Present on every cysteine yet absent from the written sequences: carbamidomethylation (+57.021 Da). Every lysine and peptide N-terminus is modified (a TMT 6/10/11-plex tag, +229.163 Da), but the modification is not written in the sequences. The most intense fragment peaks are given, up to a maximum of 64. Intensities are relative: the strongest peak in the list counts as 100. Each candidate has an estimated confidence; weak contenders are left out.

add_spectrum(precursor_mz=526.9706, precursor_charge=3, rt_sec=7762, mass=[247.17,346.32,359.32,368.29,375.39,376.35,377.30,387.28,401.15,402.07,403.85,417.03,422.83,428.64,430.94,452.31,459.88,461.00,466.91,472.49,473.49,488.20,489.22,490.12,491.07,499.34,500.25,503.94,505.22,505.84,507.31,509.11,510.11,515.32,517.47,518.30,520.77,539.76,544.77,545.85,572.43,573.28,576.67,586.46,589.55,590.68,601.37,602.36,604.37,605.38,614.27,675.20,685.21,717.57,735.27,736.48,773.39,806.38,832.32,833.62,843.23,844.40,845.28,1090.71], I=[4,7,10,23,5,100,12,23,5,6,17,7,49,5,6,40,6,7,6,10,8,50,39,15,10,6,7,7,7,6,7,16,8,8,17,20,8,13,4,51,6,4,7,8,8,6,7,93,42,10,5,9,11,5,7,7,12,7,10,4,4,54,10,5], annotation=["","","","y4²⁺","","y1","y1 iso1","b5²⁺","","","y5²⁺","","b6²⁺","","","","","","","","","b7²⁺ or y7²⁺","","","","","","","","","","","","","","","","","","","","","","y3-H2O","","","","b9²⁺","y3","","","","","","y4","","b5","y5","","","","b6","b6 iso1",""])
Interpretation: IFDPAAMDLK, confident
Chemical formula: C67[13C]8H121N13[15N]2O19S
Mass error: +0.4 ppm
Share of listed intensity explained: 51%
Cleavages seen: 4 of 9
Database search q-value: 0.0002
Precursor neutral mass: 1577.890 Da
Residues whose order the peaks leave open: I1-A5, D8-L9

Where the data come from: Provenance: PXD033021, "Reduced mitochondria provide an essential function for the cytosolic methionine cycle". The sample is from Paratrimastix pyriformis. Experimental condition: material: cells; tmt channels: differential centrifugation subcellular fractions (LOPIT). Proteins were cut into peptides with trypsin. Instrument = Orbitrap Fusion; fragmentation = CID. MS2 resolution: low (0.5 m/z tolerance).